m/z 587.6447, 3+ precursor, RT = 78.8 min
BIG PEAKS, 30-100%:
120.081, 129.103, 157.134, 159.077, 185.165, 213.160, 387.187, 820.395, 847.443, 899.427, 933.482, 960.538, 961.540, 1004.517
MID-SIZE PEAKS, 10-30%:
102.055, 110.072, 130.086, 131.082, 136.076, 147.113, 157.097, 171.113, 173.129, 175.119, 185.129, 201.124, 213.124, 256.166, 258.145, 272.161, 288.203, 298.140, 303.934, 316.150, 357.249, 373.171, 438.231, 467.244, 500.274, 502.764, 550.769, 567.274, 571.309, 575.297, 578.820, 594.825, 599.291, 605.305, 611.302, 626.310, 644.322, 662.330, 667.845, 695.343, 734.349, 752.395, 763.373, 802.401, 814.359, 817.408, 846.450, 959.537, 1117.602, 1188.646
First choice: FSAGPLAAIIC(cam)DVLGEK, 90%
Formula: C79H129N19O24S; Cleavages seen: 5 of 16; Measured neutral mass: 1759.912 Da; Order not shown by the fragments: F1-L6, A8-I9, C11-E16
Peak annotations:
102.055 imm. E
120.081 imm. F
129.103 y1-H2O+
130.086 y1-NH3+
147.113 y1+
256.166 LAA internal
258.145 y2-H2O+
467.244 y8++
594.825 y11++
820.395 y7+
933.482 y8+
1117.602 y10+
1188.646 y11+

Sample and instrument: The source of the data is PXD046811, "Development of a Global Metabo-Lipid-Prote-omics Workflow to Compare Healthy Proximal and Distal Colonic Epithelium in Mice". Material from Mus musculus was analysed. Sample conditions: genotype: wild type; health: healthy. Digestion was done with trypsin. MS/MS on Q Exactive HF-X, fragmentation by HCD.